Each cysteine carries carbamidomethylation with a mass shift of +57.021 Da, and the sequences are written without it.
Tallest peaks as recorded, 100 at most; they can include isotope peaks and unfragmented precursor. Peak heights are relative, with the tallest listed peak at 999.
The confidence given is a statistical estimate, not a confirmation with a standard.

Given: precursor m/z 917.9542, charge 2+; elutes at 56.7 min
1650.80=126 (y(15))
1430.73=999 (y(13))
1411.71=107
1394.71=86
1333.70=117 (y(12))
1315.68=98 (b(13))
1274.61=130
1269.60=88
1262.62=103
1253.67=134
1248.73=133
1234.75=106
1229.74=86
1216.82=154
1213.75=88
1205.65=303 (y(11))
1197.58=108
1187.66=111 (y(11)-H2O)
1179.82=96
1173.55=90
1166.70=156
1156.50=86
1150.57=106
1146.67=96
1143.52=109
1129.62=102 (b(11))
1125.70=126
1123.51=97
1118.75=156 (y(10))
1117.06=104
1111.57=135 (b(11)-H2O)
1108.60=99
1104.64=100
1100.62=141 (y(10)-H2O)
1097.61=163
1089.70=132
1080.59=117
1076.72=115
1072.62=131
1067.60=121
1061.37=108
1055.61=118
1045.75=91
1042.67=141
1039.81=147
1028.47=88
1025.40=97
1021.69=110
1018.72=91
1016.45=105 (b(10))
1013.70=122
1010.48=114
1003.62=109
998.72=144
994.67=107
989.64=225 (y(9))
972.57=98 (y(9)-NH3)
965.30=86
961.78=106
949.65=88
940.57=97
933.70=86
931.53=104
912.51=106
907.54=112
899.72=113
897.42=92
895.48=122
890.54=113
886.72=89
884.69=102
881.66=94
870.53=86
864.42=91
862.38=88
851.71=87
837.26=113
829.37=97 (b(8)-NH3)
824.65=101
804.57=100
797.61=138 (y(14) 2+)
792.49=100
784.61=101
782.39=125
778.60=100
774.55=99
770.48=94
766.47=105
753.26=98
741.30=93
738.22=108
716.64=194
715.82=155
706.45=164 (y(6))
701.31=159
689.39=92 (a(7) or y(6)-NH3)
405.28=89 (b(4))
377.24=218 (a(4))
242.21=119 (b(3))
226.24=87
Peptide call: SPGYPQSEGLLGETMIR
Estimated confidence: 99%
Mods: none
Elemental formula: C79H127N21O27S
Theoretical neutral mass: 1833.8931 Da
Explained intensity: 29%
Cleavages seen: 10 of 16
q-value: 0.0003
Protein match: Endophilin-A2 (SH3GL1, A0ABM5EM65)
Location: 83-99
Order not fixed by the main ion series: S1-P2, G9-L10, G12-E13, T14-R17

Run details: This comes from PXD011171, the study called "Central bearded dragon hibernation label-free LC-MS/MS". Derived from Pogona vitticeps. Enzymatic digestion was performed using trypsin. MS instrument: Orbitrap Fusion Lumos. Fragment m/z values are accurate only to about 0.5.